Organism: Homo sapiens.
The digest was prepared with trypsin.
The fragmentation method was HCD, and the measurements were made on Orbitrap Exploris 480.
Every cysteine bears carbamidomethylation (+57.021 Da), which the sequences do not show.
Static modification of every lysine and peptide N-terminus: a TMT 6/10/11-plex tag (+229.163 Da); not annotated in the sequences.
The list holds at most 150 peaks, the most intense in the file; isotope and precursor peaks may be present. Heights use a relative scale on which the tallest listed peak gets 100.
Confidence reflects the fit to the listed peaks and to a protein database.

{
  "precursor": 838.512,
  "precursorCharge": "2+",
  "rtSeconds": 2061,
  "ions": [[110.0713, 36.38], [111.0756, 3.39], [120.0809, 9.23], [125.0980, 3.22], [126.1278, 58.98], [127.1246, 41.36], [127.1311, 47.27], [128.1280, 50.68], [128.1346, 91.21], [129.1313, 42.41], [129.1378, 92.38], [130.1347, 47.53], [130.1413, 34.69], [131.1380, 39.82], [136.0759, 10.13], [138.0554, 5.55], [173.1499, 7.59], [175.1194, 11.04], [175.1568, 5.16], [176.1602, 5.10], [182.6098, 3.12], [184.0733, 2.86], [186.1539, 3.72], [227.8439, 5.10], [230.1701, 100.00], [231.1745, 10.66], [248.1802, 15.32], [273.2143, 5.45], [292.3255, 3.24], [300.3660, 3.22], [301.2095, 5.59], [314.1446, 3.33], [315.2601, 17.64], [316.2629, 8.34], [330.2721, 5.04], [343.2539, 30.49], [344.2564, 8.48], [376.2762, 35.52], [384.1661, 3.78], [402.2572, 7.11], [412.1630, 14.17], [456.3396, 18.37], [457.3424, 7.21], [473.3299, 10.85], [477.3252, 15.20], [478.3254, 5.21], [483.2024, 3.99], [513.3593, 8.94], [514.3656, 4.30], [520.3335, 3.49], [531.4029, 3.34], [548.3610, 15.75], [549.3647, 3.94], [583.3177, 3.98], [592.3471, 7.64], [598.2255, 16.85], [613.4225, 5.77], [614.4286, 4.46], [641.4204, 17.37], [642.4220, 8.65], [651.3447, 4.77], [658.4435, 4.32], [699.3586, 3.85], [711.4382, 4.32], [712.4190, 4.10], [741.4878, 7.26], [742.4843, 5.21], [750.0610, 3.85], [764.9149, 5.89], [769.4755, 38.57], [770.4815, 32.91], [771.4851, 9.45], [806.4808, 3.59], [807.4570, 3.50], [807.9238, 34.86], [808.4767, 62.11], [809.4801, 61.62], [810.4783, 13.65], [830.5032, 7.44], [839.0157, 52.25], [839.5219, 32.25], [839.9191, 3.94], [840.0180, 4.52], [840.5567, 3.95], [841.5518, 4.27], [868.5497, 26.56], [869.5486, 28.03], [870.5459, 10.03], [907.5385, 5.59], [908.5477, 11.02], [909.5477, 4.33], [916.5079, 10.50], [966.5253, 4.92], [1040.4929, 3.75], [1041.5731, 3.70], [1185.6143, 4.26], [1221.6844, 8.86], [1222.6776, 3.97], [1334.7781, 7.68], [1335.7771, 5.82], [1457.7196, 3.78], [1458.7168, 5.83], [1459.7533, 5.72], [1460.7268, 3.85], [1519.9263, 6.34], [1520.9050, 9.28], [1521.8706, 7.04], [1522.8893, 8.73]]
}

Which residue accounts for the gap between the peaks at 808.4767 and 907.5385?
The spacing of 99.0618 matches valine (V), whose residue mass is 99.0684.

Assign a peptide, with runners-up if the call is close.
ILGQQVPYATK
Match probability: 0.99
Lower-ranked matches: n/a

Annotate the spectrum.
230.1701: cleaved tag, 129.1378: reporter, 128.1346: reporter, 808.4767: y5, 809.4801: y5 isotope, 126.1278: reporter, 128.1280: reporter, 130.1347: reporter, 127.1311: reporter, 129.1313: reporter, 127.1246: reporter, 131.1380: reporter, 769.4755: b5, 376.2762: y1, 130.1413: reporter, 770.4815: b5 isotope, 343.2539: b1, 869.5486: b6 isotope, 868.5497: b6, 456.3396: b2, 315.2601: a1, 641.4204: b4, 548.3610: y3, 477.3252: y2, 810.4783: y5 2nd isotope, 231.1745: cleaved tag isotope, 136.0759: Y immonium, 870.5459: b6 2nd isotope, 771.4851: b5 2nd isotope, 513.3593: b3, 642.4220: b4 isotope, 344.2564: b1 isotope, 316.2629: a1 isotope, 741.4878: a5, 457.3424: b2 isotope, 613.4225: a4, 907.5385: y6, 478.3254: y2 isotope, 742.4843: a5 isotope, 614.4286: a4 isotope, 514.3656: b3 isotope, 840.5567: a6, 549.3647: y3 isotope, 314.1446: int GQQ

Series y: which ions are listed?
y1, y2, y3, y5 and y6.

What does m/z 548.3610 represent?
That peak, m/z 548.3610, is y3: the last 3 residues (ATK), charge 1+.

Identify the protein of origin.
Chitinase-3-like protein 1 (CHI3L1, P36222), residues 311 to 321.